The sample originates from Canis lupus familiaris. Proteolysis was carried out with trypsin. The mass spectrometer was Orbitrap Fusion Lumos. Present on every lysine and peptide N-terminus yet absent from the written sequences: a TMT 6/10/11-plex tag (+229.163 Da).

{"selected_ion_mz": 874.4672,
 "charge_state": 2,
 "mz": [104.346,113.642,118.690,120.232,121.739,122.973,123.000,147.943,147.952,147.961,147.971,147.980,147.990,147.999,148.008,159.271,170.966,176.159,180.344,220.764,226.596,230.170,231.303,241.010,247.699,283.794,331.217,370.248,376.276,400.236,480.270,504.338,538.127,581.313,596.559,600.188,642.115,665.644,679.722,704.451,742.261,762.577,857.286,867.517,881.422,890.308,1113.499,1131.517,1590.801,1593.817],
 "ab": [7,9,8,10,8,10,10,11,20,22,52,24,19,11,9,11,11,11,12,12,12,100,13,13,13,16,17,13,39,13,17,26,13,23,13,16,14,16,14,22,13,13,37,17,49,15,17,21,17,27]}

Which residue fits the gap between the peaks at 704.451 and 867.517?
The gap equals 163.066 and corresponds to tyrosine (Y), which has a residue mass of 163.063.

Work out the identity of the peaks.
- 376.276: y1 +K
- 504.338: y2 +Q
- 704.451: y4 +SI
- 867.517: y5 +Y
- 480.270: b2 +SY
- 581.313: b3 +T
- 881.422: b6 +GQD
- 1131.517: b8 +YS
- 1113.499: b8-H2O
- 230.170: intact tag

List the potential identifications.
SYTGQDYSIQK
How sure: very high, 99%

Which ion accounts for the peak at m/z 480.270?
m/z 480.270: b2, the first 2 residues (SY), charge 1+.

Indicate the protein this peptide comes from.
DNA primase large subunit (PRIM2, A0A8C0RD07), residues 258 to 268.